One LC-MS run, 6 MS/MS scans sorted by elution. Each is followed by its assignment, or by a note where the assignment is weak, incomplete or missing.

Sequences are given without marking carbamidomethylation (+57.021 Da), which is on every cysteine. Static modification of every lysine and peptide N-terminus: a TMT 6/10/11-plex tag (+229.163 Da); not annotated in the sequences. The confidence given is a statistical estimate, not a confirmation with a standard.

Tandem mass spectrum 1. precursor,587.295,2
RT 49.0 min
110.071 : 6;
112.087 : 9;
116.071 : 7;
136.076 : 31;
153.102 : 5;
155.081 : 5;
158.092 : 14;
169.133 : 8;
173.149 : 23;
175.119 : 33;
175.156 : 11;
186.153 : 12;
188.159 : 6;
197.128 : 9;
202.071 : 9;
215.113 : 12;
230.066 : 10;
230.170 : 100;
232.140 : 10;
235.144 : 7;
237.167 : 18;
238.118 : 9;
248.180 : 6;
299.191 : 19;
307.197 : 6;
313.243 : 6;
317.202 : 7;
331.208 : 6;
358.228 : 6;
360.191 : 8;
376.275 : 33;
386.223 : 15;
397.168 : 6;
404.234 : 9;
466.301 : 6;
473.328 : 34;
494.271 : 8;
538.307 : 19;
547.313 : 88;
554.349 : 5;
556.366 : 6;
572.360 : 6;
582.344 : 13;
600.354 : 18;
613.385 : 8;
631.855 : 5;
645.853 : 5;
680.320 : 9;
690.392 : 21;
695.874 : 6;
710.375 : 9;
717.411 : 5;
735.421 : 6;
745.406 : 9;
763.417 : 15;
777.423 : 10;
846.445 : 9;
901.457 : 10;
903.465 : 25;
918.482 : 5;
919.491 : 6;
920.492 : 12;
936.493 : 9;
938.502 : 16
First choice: S[Phospho]SPVYVGR (prob. 70%); alternatively SS[Phospho]PVYVGR (prob. 25%)
Localization is not certain.
Explained peaks (best match):
110.071 : 6 ?;
112.087 : 9 Imm-R-NH3;
116.071 : 7 ?;
136.076 : 31 Imm-Y;
153.102 : 5 ?;
155.081 : 5 ?;
158.092 : 14 y1-NH3+;
169.133 : 8 ?;
173.149 : 23 ?;
175.119 : 33 y1+;
175.156 : 11 ?;
186.153 : 12 ?;
188.159 : 6 ?;
197.128 : 9 ?;
202.071 : 9 ?;
215.113 : 12 y2-NH3+;
230.066 : 10 ?;
230.170 : 100 whole tag;
232.140 : 10 y2+;
235.144 : 7 ?;
237.167 : 18 ?;
238.118 : 9 ?;
248.180 : 6 ?;
299.191 : 19 ?;
307.197 : 6 ?;
313.243 : 6 ?;
317.202 : 7 ?;
331.208 : 6 y3+;
358.228 : 6 ?;
360.191 : 8 internal PVY;
376.275 : 33 ?;
386.223 : 15 b2-H3PO4+;
397.168 : 6 b1+;
404.234 : 9 ?;
466.301 : 6 ?;
473.328 : 34 ?;
494.271 : 8 y4+;
538.307 : 19 precursor-H3PO4++;
547.313 : 88 ?;
554.349 : 5 ?;
556.366 : 6 ?;
572.360 : 6 ?;
582.344 : 13 b4-H3PO4+;
600.354 : 18 ?;
613.385 : 8 ?;
631.855 : 5 ?;
645.853 : 5 ?;
680.320 : 9 b4+;
690.392 : 21 y6+;
695.874 : 6 ?;
710.375 : 9 ?;
717.411 : 5 ?;
735.421 : 6 ?;
745.406 : 9 b5-H3PO4+;
763.417 : 15 ?;
777.423 : 10 y7+;
846.445 : 9 ?;
901.457 : 10 ?;
903.465 : 25 ?;
918.482 : 5 ?;
919.491 : 6 ?;
920.492 : 12 ?;
936.493 : 9 ?;
938.502 : 16 ?

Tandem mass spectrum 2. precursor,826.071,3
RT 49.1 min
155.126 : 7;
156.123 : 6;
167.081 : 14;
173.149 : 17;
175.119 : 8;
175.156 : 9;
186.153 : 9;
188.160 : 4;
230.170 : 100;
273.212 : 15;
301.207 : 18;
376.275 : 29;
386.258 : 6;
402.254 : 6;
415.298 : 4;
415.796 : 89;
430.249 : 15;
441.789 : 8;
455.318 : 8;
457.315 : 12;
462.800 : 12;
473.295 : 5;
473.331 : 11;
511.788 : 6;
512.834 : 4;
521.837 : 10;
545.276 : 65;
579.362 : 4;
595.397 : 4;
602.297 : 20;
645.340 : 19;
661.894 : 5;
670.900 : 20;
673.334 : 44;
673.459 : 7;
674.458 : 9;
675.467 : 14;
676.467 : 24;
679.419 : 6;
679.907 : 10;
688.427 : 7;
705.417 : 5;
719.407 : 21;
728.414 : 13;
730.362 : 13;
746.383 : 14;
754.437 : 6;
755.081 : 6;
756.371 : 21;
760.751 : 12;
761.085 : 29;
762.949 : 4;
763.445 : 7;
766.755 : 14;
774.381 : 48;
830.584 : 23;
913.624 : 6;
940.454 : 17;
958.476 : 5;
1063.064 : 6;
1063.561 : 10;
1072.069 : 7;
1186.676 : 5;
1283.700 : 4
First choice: AEDGATPS[Phospho]PSNET[Phospho]PKK (prob. 90%)
Calculated mass: 2475.1904 Da
Bond coverage: 8 of 15
Explained peaks:
155.126 : 7 ?;
156.123 : 6 ?;
167.081 : 14 ?;
173.149 : 17 ?;
175.119 : 8 ?;
175.156 : 9 ?;
186.153 : 9 ?;
188.160 : 4 ?;
230.170 : 100 whole tag;
273.212 : 15 a1+;
301.207 : 18 b1+;
376.275 : 29 y1+;
386.258 : 6 ?;
402.254 : 6 a2+;
415.298 : 4 ?;
415.796 : 89 y3++;
430.249 : 15 b2+;
441.789 : 8 ?;
455.318 : 8 internal PK;
457.315 : 12 y4-H3PO4++;
462.800 : 12 ?;
473.295 : 5 ?;
473.331 : 11 ?;
511.788 : 6 ?;
512.834 : 4 ?;
521.837 : 10 y5-H3PO4++;
545.276 : 65 b3+;
579.362 : 4 ?;
595.397 : 4 ?;
602.297 : 20 b4+;
645.340 : 19 a5+;
661.894 : 5 ?;
670.900 : 20 y8-H3PO4++;
673.334 : 44 b5+;
673.459 : 7 ?;
674.458 : 9 ?;
675.467 : 14 ?;
676.467 : 24 ?;
679.419 : 6 ?;
679.907 : 10 ?;
688.427 : 7 ?;
705.417 : 5 ?;
719.407 : 21 ?;
728.414 : 13 ?;
730.362 : 13 ?;
746.383 : 14 a6+;
754.437 : 6 ?;
755.081 : 6 ?;
756.371 : 21 b6-H2O+;
760.751 : 12 ?;
761.085 : 29 ?;
762.949 : 4 ?;
763.445 : 7 ?;
766.755 : 14 ?;
774.381 : 48 b6+;
830.584 : 23 y3+;
913.624 : 6 y4-H3PO4+;
940.454 : 17 b8-H3PO4+;
958.476 : 5 ?;
1063.064 : 6 ?;
1063.561 : 10 ?;
1072.069 : 7 ?;
1186.676 : 5 ?;
1283.700 : 4 ?

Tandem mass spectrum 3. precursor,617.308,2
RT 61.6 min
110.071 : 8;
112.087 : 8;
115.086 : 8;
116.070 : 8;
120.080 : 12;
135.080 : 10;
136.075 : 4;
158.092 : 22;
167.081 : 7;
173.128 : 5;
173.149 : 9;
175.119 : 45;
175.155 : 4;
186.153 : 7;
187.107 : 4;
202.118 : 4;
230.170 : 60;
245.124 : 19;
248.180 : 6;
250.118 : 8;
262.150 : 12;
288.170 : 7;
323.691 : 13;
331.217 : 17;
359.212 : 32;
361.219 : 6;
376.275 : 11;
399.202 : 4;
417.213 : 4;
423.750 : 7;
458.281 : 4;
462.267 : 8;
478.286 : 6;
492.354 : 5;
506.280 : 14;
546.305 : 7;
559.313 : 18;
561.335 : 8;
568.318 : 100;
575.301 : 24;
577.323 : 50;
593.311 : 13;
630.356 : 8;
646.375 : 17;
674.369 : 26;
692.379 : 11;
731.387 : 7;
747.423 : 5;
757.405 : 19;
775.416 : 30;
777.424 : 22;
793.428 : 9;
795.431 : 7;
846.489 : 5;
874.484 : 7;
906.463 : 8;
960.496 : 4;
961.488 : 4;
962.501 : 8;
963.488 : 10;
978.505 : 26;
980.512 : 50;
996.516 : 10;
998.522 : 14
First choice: EFS[Phospho]VTVSR (prob. 75%); alternatively EFSVT[Phospho]VSR (prob. 25%)
Localization is not certain.
Explained peaks (best match):
110.071 : 8 ?;
112.087 : 8 Imm-R-NH3;
115.086 : 8 ?;
116.070 : 8 ?;
120.080 : 12 Imm-F;
135.080 : 10 ?;
136.075 : 4 ?;
158.092 : 22 y1-NH3+;
167.081 : 7 ?;
173.128 : 5 ?;
173.149 : 9 ?;
175.119 : 45 y1+;
175.155 : 4 ?;
186.153 : 7 ?;
187.107 : 4 internal VS;
202.118 : 4 ?;
230.170 : 60 whole tag;
245.124 : 19 y2-NH3+;
248.180 : 6 ?;
250.118 : 8 ?;
262.150 : 12 y2+;
288.170 : 7 ?;
323.691 : 13 ?;
331.217 : 17 a1+;
359.212 : 32 b1+;
361.219 : 6 y3+;
376.275 : 11 ?;
399.202 : 4 ?;
417.213 : 4 ?;
423.750 : 7 ?;
458.281 : 4 ?;
462.267 : 8 y4+;
478.286 : 6 a2+;
492.354 : 5 ?;
506.280 : 14 b2+;
546.305 : 7 ?;
559.313 : 18 ?;
561.335 : 8 y5+;
568.318 : 100 precursor-H3PO4++;
575.301 : 24 b3-H3PO4+;
577.323 : 50 ?;
593.311 : 13 ?;
630.356 : 8 y6-H3PO4+;
646.375 : 17 ?;
674.369 : 26 b4-H3PO4+;
692.379 : 11 ?;
731.387 : 7 ?;
747.423 : 5 ?;
757.405 : 19 ?;
775.416 : 30 b5-H3PO4+;
777.424 : 22 y7-H3PO4+;
793.428 : 9 ?;
795.431 : 7 ?;
846.489 : 5 ?;
874.484 : 7 b6-H3PO4+;
906.463 : 8 ?;
960.496 : 4 ?;
961.488 : 4 ?;
962.501 : 8 ?;
963.488 : 10 ?;
978.505 : 26 ?;
980.512 : 50 ?;
996.516 : 10 ?;
998.522 : 14 ?

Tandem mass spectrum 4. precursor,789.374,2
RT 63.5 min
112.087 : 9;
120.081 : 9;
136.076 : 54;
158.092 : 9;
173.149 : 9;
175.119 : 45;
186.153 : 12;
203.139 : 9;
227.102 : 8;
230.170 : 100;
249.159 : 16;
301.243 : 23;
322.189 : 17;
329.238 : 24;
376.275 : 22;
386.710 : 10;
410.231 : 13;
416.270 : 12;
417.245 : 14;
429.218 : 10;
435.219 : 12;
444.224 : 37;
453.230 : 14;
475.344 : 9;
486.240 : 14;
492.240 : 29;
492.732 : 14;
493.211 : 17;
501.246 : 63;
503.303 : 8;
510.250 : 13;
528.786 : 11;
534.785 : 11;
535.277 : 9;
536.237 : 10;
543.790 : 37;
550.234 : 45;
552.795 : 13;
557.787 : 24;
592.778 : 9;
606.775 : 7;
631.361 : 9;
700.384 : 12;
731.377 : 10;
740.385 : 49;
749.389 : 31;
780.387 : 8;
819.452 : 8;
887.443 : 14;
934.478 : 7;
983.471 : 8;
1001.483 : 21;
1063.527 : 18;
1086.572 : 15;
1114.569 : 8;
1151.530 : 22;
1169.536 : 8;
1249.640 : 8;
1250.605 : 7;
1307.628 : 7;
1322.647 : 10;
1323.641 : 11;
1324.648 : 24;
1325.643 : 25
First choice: VSSQS[Phospho]FSEIER (prob. 95%)
Calculated mass: 1576.7337 Da
Bond coverage: 7 of 10
Explained peaks:
112.087 : 9 Imm-R-NH3;
120.081 : 9 Imm-F;
136.076 : 54 ?;
158.092 : 9 y1-NH3+;
173.149 : 9 ?;
175.119 : 45 y1+;
186.153 : 12 ?;
203.139 : 9 ?;
227.102 : 8 ?;
230.170 : 100 whole tag;
249.159 : 16 ?;
301.243 : 23 a1+;
322.189 : 17 ?;
329.238 : 24 b1+;
376.275 : 22 ?;
386.710 : 10 ?;
410.231 : 13 ?;
416.270 : 12 b2+;
417.245 : 14 y3+;
429.218 : 10 ?;
435.219 : 12 ?;
444.224 : 37 ?;
453.230 : 14 ?;
475.344 : 9 ?;
486.240 : 14 ?;
492.240 : 29 ?;
492.732 : 14 ?;
493.211 : 17 ?;
501.246 : 63 ?;
503.303 : 8 b3+;
510.250 : 13 ?;
528.786 : 11 ?;
534.785 : 11 ?;
535.277 : 9 ?;
536.237 : 10 ?;
543.790 : 37 ?;
550.234 : 45 ?;
552.795 : 13 ?;
557.787 : 24 ?;
592.778 : 9 ?;
606.775 : 7 ?;
631.361 : 9 b4+;
700.384 : 12 b5-H3PO4+;
731.377 : 10 ?;
740.385 : 49 precursor-H3PO4++;
749.389 : 31 ?;
780.387 : 8 y6+;
819.452 : 8 ?;
887.443 : 14 ?;
934.478 : 7 b7-H3PO4+;
983.471 : 8 ?;
1001.483 : 21 ?;
1063.527 : 18 b8-H3PO4+;
1086.572 : 15 ?;
1114.569 : 8 ?;
1151.530 : 22 y10-H3PO4+;
1169.536 : 8 ?;
1249.640 : 8 ?;
1250.605 : 7 ?;
1307.628 : 7 ?;
1322.647 : 10 ?;
1323.641 : 11 ?;
1324.648 : 24 ?;
1325.643 : 25 ?

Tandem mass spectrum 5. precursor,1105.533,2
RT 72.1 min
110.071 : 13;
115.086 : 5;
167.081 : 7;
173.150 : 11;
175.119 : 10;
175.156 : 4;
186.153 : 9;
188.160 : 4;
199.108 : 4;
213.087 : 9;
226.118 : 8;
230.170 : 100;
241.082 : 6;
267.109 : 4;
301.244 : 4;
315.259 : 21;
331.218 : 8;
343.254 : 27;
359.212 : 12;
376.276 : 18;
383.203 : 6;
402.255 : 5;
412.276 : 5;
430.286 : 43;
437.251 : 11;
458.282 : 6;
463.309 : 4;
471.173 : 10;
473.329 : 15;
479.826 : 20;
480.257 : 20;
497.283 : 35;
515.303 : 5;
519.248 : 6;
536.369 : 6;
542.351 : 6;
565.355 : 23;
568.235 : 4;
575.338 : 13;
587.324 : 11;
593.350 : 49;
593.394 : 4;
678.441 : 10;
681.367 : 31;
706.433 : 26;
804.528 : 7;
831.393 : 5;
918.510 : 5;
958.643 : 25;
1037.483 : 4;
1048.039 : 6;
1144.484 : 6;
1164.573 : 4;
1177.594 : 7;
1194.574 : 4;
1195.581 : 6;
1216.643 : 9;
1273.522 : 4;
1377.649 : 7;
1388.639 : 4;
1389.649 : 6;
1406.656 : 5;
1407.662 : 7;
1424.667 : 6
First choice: ISYIPDEEVSS[Phospho]PSPPQR (prob. 80%); alternatively ISYIPDEEVS[Phospho]SPSPPQR (prob. 15%)
Localization is not certain.
Explained peaks (best match):
110.071 : 13 ?;
115.086 : 5 ?;
167.081 : 7 ?;
173.150 : 11 ?;
175.119 : 10 y1+;
175.156 : 4 ?;
186.153 : 9 ?;
188.160 : 4 ?;
199.108 : 4 ?;
213.087 : 9 internal PD;
226.118 : 8 internal PQ;
230.170 : 100 whole tag;
241.082 : 6 ?;
267.109 : 4 ?;
301.244 : 4 ?;
315.259 : 21 a1+;
331.218 : 8 ?;
343.254 : 27 b1+;
359.212 : 12 ?;
376.276 : 18 ?;
383.203 : 6 y3-NH3+;
402.255 : 5 ?;
412.276 : 5 b2-H2O+;
430.286 : 43 b2+;
437.251 : 11 ?;
458.282 : 6 ?;
463.309 : 4 ?;
471.173 : 10 internal PDEE;
473.329 : 15 ?;
479.826 : 20 ?;
480.257 : 20 y4-NH3+;
497.283 : 35 y4+;
515.303 : 5 ?;
519.248 : 6 ?;
536.369 : 6 ?;
542.351 : 6 ?;
565.355 : 23 a3+;
568.235 : 4 ?;
575.338 : 13 b3-H2O+;
587.324 : 11 ?;
593.350 : 49 b3+;
593.394 : 4 ?;
678.441 : 10 a4+;
681.367 : 31 y6+;
706.433 : 26 b4+;
804.528 : 7 ?;
831.393 : 5 ?;
918.510 : 5 b6+;
958.643 : 25 ?;
1037.483 : 4 ?;
1048.039 : 6 ?;
1144.484 : 6 ?;
1164.573 : 4 ?;
1177.594 : 7 ?;
1194.574 : 4 y11-H3PO4+;
1195.581 : 6 y11-H3PO4+ M+1;
1216.643 : 9 ?;
1273.522 : 4 ?;
1377.649 : 7 ?;
1388.639 : 4 ?;
1389.649 : 6 ?;
1406.656 : 5 y13-H3PO4+;
1407.662 : 7 y13-H3PO4+ M+1;
1424.667 : 6 ?

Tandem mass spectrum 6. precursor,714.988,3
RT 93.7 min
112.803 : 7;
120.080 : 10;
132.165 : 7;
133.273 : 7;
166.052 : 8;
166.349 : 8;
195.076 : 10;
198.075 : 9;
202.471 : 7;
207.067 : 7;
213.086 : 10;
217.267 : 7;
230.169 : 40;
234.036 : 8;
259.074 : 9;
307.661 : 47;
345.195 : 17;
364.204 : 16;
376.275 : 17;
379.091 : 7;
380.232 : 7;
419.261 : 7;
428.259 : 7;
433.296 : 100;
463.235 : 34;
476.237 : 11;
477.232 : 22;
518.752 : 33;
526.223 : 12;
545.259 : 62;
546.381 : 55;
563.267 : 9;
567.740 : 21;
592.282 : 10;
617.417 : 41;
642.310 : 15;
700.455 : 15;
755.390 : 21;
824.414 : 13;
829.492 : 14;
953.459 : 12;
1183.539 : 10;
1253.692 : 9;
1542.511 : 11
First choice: DMS[Phospho]PLS[Phospho]ETEM[Oxidation]ALGK (prob. 80%); alternatively DMS[Phospho]PLSET[Phospho]EM[Oxidation]ALGK (prob. 15%)
Localization is not certain.
Explained peaks (best match):
112.803 : 7 ?;
120.080 : 10 ?;
132.165 : 7 ?;
133.273 : 7 ?;
166.052 : 8 ?;
166.349 : 8 ?;
195.076 : 10 ?;
198.075 : 9 ?;
202.471 : 7 ?;
207.067 : 7 ?;
213.086 : 10 ?;
217.267 : 7 ?;
230.169 : 40 whole tag;
234.036 : 8 ?;
259.074 : 9 ?;
307.661 : 47 ?;
345.195 : 17 b1+;
364.204 : 16 ?;
376.275 : 17 y1+;
379.091 : 7 ?;
380.232 : 7 ?;
419.261 : 7 ?;
428.259 : 7 ?;
433.296 : 100 y2+;
463.235 : 34 ?;
476.237 : 11 b2+;
477.232 : 22 ?;
518.752 : 33 ?;
526.223 : 12 ?;
545.259 : 62 b3-H3PO4+;
546.381 : 55 y3+;
563.267 : 9 ?;
567.740 : 21 ?;
592.282 : 10 ?;
617.417 : 41 y4+;
642.310 : 15 b4-H3PO4+;
700.455 : 15 y5-CH4SO+;
755.390 : 21 b5-H3PO4+;
824.414 : 13 ?;
829.492 : 14 y6-CH4SO+;
953.459 : 12 ?;
1183.539 : 10 ?;
1253.692 : 9 ?;
1542.511 : 11 ?

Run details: The sample was prepared from Homo sapiens. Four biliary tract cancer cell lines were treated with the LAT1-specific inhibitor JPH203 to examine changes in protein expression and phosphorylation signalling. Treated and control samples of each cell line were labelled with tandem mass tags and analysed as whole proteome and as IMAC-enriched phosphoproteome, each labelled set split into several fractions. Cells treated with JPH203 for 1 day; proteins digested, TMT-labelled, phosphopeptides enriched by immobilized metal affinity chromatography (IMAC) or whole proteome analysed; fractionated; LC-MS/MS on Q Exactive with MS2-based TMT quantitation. Sample conditions: strain: HuCCT1; material: biliary tract cancer cells; extract: IMAC phosphopeptide enrichment. Protease: trypsin. Acquisition was done on Q Exactive.